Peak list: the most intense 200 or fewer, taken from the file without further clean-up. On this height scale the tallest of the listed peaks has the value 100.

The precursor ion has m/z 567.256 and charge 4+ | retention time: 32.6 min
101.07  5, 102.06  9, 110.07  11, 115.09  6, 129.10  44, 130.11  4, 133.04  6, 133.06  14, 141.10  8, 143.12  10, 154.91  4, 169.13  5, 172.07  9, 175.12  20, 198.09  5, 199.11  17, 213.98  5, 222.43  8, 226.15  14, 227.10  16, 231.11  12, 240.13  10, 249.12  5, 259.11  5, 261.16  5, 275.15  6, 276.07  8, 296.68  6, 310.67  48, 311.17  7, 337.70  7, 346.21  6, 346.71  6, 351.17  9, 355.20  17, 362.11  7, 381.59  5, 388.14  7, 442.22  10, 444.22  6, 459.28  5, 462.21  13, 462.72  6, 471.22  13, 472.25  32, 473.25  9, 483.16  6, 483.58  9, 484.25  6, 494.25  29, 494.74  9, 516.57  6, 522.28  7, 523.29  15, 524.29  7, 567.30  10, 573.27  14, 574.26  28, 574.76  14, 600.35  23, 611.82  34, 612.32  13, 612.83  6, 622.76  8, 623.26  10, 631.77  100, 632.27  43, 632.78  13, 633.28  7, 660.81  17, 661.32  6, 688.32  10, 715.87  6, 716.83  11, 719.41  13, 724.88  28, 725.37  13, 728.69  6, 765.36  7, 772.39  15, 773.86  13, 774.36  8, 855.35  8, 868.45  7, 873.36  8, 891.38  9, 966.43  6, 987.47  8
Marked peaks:
- y1 +R, 175.12
- y4 +PAE, 472.25
- y5 +K, 600.35
- y7 +GD, 772.39
- y9^2+ +SQ, 494.25
- y10^2+ +C[Carbamidomethyl], 574.26
- y11^2+ +D, 631.77
- y12^2+ +I, 688.32
- y13^2+ +G, 716.83
- b8, 891.38
- y8-NH3^2+, 442.22
- y11-H2O^2+, 622.76
- y11-NH3^2+, 623.26
- b2-H2O, 259.11
- b4-H2O, 444.22
- b5-H2O, 573.27
- b8-H2O, 873.36
- a1, 102.06
- a2, 249.12
- internal-SQGD, 388.14
- Imm-Q, 101.07
- Imm-C(cam), 133.04
- y4 13C, 473.25
- y10^2+ 13C, 574.76
- y11^2+ 13C, 632.27
- y11^2+ 13C2, 632.78
- y11^2+ 13C3, 633.28
Potential peptides:
1. EFKGEENGIDC[Carbamidomethyl]SQGDKPAER (99%)
Modified residues: carbamidomethylation on C11; Chemical formula: C92H144N28O37S; Share of listed intensity explained: 41%; Bonds covered: 9 of 19; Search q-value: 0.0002; Protein match: Ubiquitin-associated protein 2 (Ubap2, Q91VX2); Location: 147-166; Organism: Mus musculus; Precursor neutral mass: 2264.995 Da; Order not shown by the fragments: E1-N7, S12-Q13, G14-D15, P17-E19

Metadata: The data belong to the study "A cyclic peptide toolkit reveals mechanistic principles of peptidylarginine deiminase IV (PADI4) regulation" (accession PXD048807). Sample source (organism): Mus musculus. Conditions of this sample: strain: E14 mouse embryonic stem cells; material: cell lysate; genotype: stable expression of human PADI4; extract: cyclic peptide pull-down. Protein cleavage by trypsin. Measured on Q Exactive (HCD).